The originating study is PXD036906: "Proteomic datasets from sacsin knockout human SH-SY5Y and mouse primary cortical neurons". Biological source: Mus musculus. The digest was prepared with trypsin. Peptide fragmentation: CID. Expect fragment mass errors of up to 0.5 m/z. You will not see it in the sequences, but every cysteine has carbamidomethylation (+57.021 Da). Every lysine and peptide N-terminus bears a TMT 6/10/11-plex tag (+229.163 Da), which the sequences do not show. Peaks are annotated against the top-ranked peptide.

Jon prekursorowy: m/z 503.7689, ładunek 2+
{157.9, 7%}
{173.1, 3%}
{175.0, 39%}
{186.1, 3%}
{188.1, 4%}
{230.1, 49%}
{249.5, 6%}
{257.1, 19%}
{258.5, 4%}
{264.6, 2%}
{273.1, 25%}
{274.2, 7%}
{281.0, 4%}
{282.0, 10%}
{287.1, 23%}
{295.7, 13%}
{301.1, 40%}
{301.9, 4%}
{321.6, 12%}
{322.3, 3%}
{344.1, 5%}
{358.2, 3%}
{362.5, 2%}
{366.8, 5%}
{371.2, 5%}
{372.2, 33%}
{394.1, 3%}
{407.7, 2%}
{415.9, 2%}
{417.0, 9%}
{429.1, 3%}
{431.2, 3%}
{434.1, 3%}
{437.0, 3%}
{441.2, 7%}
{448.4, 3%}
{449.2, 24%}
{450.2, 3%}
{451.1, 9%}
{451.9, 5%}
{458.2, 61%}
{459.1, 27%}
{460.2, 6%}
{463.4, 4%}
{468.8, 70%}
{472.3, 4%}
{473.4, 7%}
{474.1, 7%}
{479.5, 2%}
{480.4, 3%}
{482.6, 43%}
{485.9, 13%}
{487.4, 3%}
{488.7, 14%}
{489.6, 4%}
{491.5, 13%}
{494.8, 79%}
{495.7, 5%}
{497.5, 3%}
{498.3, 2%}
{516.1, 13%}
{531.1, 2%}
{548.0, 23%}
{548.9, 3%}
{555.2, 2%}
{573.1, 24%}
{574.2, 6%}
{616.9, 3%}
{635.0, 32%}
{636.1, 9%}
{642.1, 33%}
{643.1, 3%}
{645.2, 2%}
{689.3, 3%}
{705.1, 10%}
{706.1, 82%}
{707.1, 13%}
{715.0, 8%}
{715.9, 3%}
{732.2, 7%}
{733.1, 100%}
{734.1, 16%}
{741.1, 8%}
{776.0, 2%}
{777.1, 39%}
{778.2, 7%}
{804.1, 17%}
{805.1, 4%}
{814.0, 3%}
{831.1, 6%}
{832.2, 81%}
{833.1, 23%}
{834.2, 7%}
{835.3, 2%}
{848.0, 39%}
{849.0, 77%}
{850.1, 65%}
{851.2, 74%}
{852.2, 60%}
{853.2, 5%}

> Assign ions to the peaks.
b6 733.1, y7 706.1, b7 832.2, precursor-H2O^2+ 494.8, b1 301.1, y1 175.0, b2 372.2, y6 635.0, a1 273.1, b5 573.1, y5 548.0, b7 isotope 833.1, b6 isotope 734.1, b4 516.1, y7 isotope 707.1, y6 isotope 636.1, y3-NH3 417.0, b3-H2O 441.2, y1-NH3 157.9, b5 isotope 574.2, a2 344.1, y5 isotope 548.9, y3 434.1, y5-NH3 531.1

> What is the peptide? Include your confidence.
AASGGCVR [99%]